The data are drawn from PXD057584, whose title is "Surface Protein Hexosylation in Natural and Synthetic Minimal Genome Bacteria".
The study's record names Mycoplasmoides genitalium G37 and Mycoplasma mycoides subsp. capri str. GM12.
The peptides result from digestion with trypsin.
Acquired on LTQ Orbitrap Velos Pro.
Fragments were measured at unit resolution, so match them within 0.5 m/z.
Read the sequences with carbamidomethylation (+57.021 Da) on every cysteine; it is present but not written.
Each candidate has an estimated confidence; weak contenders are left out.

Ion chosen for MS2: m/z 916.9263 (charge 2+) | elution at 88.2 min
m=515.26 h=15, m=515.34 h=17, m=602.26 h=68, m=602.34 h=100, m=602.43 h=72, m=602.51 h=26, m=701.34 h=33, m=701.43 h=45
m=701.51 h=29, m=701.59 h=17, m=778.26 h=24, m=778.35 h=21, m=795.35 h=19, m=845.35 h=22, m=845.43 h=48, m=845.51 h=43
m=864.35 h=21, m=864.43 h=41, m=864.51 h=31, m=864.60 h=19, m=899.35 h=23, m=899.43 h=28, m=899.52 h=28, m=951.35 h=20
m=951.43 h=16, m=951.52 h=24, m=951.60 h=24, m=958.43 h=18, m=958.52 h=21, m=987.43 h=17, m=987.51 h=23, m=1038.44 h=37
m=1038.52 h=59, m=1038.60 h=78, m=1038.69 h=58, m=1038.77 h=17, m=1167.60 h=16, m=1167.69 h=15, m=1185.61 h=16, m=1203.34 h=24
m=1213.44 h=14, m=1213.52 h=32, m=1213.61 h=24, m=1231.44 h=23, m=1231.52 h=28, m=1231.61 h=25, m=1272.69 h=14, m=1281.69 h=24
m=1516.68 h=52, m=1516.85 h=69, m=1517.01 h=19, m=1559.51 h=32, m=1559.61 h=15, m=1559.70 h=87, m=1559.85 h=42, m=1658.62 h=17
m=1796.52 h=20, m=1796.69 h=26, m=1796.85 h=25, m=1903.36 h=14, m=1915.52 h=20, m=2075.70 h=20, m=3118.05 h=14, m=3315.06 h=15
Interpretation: SWYDNESSYVSQLVR (almost certain)
Modified residues: none
Calculated monoisotopic mass: 1831.8377 Da
Backbone bonds with an ion: 10 of 14
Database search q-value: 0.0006
From protein: Glyceraldehyde-3-phosphate dehydrogenase (gap, A0AAE2EJ88)
Residues: 316-330
Observed mass: 1831.838 Da
Stretches of unproven order: S1-W2, Y3-D4, Q12-V14
Peak identities:
515.34	y4
602.34	y5
701.43	y6
778.26	b6-NH3
795.35	b6
864.43	y7
951.52	y8
1038.60	y9
1167.60	y10
1213.52	b10-H2O
1231.52	b10
1281.69	y11
1559.70	y13
1658.62	b14